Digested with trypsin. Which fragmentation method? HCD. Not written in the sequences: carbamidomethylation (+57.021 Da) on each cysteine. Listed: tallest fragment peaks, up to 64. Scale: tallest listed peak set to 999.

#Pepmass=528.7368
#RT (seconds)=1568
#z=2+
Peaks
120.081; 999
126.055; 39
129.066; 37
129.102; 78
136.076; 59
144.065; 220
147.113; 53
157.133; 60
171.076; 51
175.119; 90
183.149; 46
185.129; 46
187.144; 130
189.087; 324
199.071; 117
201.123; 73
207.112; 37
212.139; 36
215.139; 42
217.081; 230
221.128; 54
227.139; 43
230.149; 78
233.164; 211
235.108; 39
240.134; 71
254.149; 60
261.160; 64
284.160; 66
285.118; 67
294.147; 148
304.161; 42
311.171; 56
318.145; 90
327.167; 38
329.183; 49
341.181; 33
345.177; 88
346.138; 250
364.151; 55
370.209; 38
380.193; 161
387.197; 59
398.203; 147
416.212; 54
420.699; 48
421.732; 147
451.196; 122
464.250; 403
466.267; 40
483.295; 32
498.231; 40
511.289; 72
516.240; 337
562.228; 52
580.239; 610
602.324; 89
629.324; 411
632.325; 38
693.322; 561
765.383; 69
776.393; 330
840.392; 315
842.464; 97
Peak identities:
m/z 175.119: y1 +R
m/z 304.161: y2 +E
m/z 451.196: y3 +M[+15.9949]
m/z 580.239: y4 +E
m/z 693.322: y5 +L
m/z 840.392: y6 +F
m/z 420.699: y6²⁺
m/z 217.081: b2 +DT
m/z 364.151: b3 +F
m/z 387.197: y3-CH4SO
m/z 516.240: y4-CH4SO
m/z 562.228: y4-H2O
m/z 629.324: y5-CH4SO
m/z 776.393: y6-CH4SO
m/z 199.071: b2-H2O
m/z 346.138: b3-H2O
m/z 189.087: a2
m/z 233.164: FL-CO internal
m/z 261.160: FL internal
m/z 120.081: imm F
Possible identities:
- DTFLEM[+15.9949]ER, secure, 99%
Formula: C44H69N11O17S; Calculated monoisotopic mass: 1055.4594 Da; Precursor error: -0.3 ppm; Share of listed intensity explained: 61%; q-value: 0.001; Observed mass: 1055.459 Da